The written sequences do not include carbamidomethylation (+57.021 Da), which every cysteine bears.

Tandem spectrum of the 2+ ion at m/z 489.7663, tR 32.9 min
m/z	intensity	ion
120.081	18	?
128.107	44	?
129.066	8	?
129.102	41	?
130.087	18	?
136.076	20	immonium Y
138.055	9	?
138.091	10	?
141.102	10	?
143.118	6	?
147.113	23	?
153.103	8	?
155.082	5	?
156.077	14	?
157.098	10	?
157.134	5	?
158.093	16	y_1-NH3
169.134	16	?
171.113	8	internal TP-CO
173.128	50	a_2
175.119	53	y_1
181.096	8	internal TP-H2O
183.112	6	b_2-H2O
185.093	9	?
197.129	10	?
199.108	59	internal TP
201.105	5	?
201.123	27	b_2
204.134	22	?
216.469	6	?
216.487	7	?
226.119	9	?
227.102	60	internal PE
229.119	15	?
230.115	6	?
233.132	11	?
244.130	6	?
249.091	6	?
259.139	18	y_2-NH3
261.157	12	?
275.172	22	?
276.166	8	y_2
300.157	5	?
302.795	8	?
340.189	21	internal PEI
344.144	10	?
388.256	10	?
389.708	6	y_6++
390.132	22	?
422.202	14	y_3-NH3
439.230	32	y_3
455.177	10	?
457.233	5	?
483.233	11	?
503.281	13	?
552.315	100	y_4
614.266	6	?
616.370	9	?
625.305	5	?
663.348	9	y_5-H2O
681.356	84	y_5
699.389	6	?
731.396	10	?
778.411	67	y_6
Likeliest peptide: VTPEIYTR (secure, 99%)
Mods: none; Calculated monoisotopic mass: 977.5182 Da; Cleavages seen: 6 of 7
Probable second peptide in the scan: M(ox)TDLDLAGK (2+), giving y_1 = 147.11, y_2 = 204.13, b_2 = 249.09, y_3 = 275.17, y_4 = 388.26, y_5 = 503.28, y_6 = 616.37, y_7 = 731.40

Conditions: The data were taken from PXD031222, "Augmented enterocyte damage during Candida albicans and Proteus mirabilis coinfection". Organisms in this study: Candida albicans and Proteus mirabilis HI4320. Sample conditions: strain: HI4320; medium: KBM cell culture medium; treatment: none (unconditioned medium); time: 5 h. Digestion enzyme: trypsin. Mass spectrometer used: Q Exactive HF.